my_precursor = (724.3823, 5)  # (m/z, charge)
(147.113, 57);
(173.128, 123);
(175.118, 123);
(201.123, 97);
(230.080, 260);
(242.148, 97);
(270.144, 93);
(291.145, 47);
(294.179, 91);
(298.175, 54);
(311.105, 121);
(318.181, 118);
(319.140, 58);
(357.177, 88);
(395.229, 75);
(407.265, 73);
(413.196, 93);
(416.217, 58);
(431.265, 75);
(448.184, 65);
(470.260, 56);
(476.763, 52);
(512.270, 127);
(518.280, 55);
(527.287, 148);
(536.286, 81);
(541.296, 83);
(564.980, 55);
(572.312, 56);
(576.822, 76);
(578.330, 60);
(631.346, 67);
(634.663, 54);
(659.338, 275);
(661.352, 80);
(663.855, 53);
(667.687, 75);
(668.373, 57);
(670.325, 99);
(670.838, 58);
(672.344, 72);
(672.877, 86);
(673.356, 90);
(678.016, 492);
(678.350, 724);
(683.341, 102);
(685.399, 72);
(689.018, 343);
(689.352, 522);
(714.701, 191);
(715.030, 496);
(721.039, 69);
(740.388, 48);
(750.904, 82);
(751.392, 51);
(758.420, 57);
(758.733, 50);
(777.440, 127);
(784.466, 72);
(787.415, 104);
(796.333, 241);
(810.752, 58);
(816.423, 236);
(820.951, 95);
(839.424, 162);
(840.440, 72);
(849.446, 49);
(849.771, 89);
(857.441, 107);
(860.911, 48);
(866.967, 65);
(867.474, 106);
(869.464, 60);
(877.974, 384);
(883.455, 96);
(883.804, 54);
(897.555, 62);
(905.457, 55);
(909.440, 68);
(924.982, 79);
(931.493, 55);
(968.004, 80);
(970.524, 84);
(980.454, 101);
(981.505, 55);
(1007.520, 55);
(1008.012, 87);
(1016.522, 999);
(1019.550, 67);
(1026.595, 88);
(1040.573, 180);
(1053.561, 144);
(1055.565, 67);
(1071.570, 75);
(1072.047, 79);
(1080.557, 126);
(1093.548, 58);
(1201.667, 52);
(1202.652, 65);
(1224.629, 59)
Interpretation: PSLDVFPTLTVSSIQPSDC(cam)HTTVRPAKPPVVDR isolated at M+1, 0.90
Modified residues: carbamidomethylation on C19
Monoisotopic mass: 3615.8719 Da
Share of listed intensity explained: 38%
Bonds covered: 13 of 32
Neutral mass: 3616.875 Da (M+1 peak)
Stretches of unproven order: P1-L3, D4-V5, P7-T8, S13-I14, S17-D18, C19-D32
Identified fragments: y_1 175.12; internal PPV 294.18; b_3 298.18; internal SSIQ 416.22; b_5 512.27; a_6 631.35; b_6 659.34; y_18(3+) 678.02; y_18(3+) isotope 678.35; y_21(3+) 787.42; y_22(3+) 816.42; b_8-H2O 839.42; y_23(3+) 849.45; b_8 857.44; y_15(2+) 866.97; y_15(2+) isotope 867.47; y_17(2+) 968.00; b_9 970.52; y_18-H2O(2+) 1007.52; y_18-NH3(2+) 1008.01; y_18(2+) 1016.52; b_10-H2O 1053.56; b_10 1071.57; y_19-NH3(2+) 1072.05; y_19(2+) 1080.56

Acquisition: The sample was obtained from Homo sapiens. The sample: strain: NB4; material: cells; medium: RPMI-1640; method: label-free nanoLC-MS/MS, Q Exactive, Top10 HCD. Proteolysis: trypsin. Peptide fragmentation: HCD.